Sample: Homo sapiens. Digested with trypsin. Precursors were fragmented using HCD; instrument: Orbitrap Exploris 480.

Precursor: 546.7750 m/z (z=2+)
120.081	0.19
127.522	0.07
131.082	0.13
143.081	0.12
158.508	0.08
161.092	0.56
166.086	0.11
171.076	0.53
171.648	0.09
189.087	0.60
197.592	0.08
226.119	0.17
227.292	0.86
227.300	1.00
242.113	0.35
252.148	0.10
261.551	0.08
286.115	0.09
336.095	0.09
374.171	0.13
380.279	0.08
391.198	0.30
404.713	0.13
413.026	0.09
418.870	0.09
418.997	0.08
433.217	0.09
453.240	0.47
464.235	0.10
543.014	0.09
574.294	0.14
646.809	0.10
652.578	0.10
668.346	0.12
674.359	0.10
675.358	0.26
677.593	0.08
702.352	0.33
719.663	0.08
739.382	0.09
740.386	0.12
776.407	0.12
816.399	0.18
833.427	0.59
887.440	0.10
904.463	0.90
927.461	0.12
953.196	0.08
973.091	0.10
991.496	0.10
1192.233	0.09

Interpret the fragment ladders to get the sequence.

The precursor is at m/z 546.7750, its charge is 2+, and its neutral mass is 1091.535 Da.

Reading from the C-terminal end, the y series starts at water plus a proton (19.018):
y1 166.086: +147.068 = F
y3 391.198: +225.112 = possibly P + Q (order not shown)
y5 675.358: +284.160 = possibly Q + R (order not shown)
y6 776.407: +101.049 = T
y7 833.427: +57.020 = G
y8 904.463: +71.036 = A
y9 991.496: +87.033 = S
The last y ion falls 101.05 short of MH+, which corresponds to T

b fragments, read from the N-terminus, starting with one proton (1.007):
b2 189.087: +188.080 = possibly G + M, or S + T (order not shown)
b ion 574.294: +385.207 = an unassigned stretch
b ion 702.352: +128.058 = Q
b ion 927.461: +225.109 = possibly P + Q (order not shown)
Interval from the last b ion to the full peptide (MH+ less H2O): 147.07 = F

Between the cleavages of b 574.294 and y 675.358, by the precursor mass: 156.10 = R

These singly charged ions give only part of the sequence: TSAGTRQ[gap 225.109]F.

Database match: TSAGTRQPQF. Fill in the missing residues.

- PQ: calculated 225.111, observed 225.109
Calculated mass 1091.536 Da; observed 1091.535 Da.

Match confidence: 99%
Ions assigned: 904.463 [y8] | 189.087 [b2] | 833.427 [y7] | 161.092 [a2] | 171.076 [b2-H2O] | 242.113 [b3-H2O] | 702.352 [b7] | 391.198 [y3] | 675.358 [y5] | 120.081 [immonium F] | 816.399 [y7-NH3] | 226.119 [internal QP] | 574.294 [b6] | 374.171 [y3-NH3] | 927.461 [b9] | 776.407 [y6] | 166.086 [y1] | 991.496 [y9] | 464.235 [b9++] | 887.440 [y8-NH3] | 674.359 [a7]